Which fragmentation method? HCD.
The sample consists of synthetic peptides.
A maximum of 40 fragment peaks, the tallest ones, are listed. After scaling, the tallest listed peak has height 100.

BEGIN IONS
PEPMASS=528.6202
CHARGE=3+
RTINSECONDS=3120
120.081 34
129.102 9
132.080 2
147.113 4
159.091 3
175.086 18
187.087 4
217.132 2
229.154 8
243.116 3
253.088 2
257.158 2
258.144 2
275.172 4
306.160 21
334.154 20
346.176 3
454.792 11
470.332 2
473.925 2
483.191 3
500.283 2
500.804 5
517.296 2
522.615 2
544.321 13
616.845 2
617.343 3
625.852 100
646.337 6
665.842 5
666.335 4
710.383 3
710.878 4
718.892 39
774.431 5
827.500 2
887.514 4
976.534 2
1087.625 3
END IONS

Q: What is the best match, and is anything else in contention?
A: {"FWYSLLKELEQK": 0.99}

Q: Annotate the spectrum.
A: 120.081: Imm-F; 129.102: y1-18; 147.113: y1; 159.091: Imm-W; 258.144: y2-17; 275.172: y2; 306.160: a2; 334.154: b2; 500.804: y8^2; 517.296: y4; 522.615: p-18^3; 544.321: y9^2; 616.845: y10-18^2; 617.343: y10-17^2; 625.852: y10^2; 646.337: y5; 718.892: y11^2; 774.431: y6; 887.514: y7; 1087.625: y9